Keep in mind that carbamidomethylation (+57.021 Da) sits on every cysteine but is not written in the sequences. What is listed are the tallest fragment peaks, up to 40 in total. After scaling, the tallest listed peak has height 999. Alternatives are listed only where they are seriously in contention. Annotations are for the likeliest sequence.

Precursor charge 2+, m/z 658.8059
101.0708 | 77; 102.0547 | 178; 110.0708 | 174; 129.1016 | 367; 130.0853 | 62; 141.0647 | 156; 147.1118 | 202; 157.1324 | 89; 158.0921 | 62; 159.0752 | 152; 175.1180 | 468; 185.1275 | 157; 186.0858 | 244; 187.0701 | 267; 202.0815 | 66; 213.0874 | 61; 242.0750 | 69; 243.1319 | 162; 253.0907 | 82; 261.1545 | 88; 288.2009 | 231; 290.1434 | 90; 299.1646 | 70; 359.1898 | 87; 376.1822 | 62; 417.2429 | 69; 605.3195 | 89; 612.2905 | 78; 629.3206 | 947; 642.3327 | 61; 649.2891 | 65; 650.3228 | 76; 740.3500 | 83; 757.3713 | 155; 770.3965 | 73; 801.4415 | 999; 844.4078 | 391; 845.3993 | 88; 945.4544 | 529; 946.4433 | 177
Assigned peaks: y(1) = 175.1180; y(2) = 290.1434; y(5) = 629.3206; y(6) = 757.3713; y(7) = 844.4078; y(8) = 945.4544; b(2) = 187.0701; y(1)-NH3 = 158.0921; y(5)-NH3 = 612.2905; y(6)-NH3 = 740.3500; a(2) = 159.0752; internal GQ = 186.0858; internal LE = 243.1319; imm. Q = 101.0708; imm. E = 102.0547
Putative IDs:
1. GEGQTSQPLEDR (0.99)
Elemental formula: C52H85N17O23; Calculated mass: 1315.6004 Da; Precursor mass error: -2.4 ppm; Explained intensity: 51%; Cleavages seen: 7 of 11; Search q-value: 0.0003; Protein's organism: Mus musculus; Precursor neutral mass: 1315.597 Da; Residues whose order the peaks leave open: G1-E2, G3-Q4, P8-E10

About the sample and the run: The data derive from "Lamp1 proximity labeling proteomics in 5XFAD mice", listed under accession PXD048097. Sample source (organism): Mus musculus. Proximity-labeled proteins enriched, separated by gel; gel slices reduced (DTT), alkylated (iodoacetamide), trypsin-digested in-gel, peptides extracted with 80% ACN/0.1% TFA; LC-MS/MS on Q Exactive. Experimental condition: treatment: proximity labeling with Lamp1 bait. Digestion protease: trypsin. Mass spectrometer Q Exactive, fragmentation HCD.